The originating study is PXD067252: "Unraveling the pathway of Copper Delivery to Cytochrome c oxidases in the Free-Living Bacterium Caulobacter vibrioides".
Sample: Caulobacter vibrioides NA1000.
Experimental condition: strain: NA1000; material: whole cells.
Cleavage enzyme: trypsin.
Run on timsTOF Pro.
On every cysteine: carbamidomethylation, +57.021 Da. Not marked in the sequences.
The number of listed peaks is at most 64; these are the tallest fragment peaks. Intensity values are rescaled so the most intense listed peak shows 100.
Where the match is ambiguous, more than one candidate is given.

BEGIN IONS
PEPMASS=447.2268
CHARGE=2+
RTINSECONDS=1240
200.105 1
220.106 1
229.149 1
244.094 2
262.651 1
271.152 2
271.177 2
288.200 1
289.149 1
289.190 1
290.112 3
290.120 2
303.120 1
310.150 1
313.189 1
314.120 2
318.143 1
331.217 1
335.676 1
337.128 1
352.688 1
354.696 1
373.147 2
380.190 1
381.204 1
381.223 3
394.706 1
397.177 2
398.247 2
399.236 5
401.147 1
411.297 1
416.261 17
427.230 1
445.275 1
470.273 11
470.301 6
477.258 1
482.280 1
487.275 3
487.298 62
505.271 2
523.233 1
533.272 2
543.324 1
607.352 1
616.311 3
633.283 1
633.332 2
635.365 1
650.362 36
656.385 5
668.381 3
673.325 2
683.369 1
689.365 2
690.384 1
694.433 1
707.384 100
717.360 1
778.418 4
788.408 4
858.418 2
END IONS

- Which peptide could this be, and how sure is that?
    DAGYAQIR: 0.99

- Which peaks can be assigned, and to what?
  m/z 244.09: b3
m/z 271.18: y2-NH3
m/z 288.20: y2
m/z 313.19: internal-AQI
m/z 381.20: y7-NH3(2+)
m/z 398.25: y3-H2O
m/z 399.24: y3-NH3
m/z 416.26: y3
m/z 470.27: y4-NH3
m/z 487.30: y4
m/z 633.33: y5-NH3
m/z 650.36: y5
m/z 707.38: y6
m/z 778.42: y7

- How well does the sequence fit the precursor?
  The computed m/z is 447.2274; the error is therefore -1.4 ppm.

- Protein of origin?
  Large ribosomal subunit protein uL2 (rplB, B8H4D7), residues 168 to 175.

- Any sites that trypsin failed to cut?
  There are none.

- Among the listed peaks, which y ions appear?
  y2, y3, y4, y5, y6 and y7.